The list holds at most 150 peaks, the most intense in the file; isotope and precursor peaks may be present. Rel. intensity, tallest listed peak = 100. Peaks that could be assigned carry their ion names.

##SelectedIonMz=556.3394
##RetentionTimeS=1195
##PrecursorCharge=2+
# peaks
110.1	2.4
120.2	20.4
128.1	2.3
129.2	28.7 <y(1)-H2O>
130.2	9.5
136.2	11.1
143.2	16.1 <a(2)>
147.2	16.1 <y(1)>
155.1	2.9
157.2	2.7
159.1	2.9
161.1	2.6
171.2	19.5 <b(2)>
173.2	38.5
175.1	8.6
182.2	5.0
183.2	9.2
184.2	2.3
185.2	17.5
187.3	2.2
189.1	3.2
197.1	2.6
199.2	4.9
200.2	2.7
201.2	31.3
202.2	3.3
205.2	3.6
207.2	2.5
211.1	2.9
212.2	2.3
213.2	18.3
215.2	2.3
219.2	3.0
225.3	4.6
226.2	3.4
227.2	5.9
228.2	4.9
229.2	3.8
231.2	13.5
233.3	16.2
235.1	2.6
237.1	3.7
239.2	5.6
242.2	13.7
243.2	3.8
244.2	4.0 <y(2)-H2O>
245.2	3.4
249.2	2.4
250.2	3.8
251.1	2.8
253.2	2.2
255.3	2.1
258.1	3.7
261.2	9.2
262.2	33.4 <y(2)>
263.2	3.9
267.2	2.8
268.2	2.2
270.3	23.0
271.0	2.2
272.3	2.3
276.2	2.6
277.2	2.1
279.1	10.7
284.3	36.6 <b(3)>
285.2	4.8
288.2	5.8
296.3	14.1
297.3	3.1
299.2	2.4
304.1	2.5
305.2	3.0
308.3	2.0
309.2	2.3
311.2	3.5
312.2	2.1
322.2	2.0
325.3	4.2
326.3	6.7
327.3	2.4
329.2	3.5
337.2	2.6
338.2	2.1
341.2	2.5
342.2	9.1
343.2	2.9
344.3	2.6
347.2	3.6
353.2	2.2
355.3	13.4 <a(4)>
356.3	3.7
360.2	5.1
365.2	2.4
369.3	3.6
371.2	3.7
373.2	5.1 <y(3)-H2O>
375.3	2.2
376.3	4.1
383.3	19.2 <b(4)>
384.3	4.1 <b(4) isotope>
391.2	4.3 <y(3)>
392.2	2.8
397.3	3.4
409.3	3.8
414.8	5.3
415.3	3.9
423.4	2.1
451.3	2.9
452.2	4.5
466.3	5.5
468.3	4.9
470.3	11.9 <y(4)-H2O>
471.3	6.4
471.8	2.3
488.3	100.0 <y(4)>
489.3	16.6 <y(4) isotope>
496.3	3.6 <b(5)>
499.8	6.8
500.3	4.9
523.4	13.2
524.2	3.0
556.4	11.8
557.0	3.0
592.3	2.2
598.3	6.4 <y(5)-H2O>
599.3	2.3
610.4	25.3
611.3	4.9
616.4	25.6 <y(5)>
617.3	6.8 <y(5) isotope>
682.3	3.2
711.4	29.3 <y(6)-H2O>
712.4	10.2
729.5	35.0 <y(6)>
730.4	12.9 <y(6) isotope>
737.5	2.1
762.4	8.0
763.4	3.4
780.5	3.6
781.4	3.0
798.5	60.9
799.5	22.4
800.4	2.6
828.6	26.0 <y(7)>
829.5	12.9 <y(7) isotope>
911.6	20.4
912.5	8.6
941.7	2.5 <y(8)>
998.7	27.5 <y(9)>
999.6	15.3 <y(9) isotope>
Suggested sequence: LGIVLKPEDK (very strong, 99%)
PTMs: none
Formula: C51H90N12O15
Precursor error: -0.6 ppm
Matched intensity: 41%
Bonds covered: 9 of 9
Observed mass: 1110.664 Da

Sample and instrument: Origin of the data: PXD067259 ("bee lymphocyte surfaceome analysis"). Taxon: Apis mellifera. Experimental condition: material: hemocytes; extract: cell-surface tryptic shaving peptides. Proteins were digested with trypsin. How were the spectra acquired? On Orbitrap Exploris 240, using HCD. Low-resolution MS/MS; allow 0.5 m/z on fragment masses.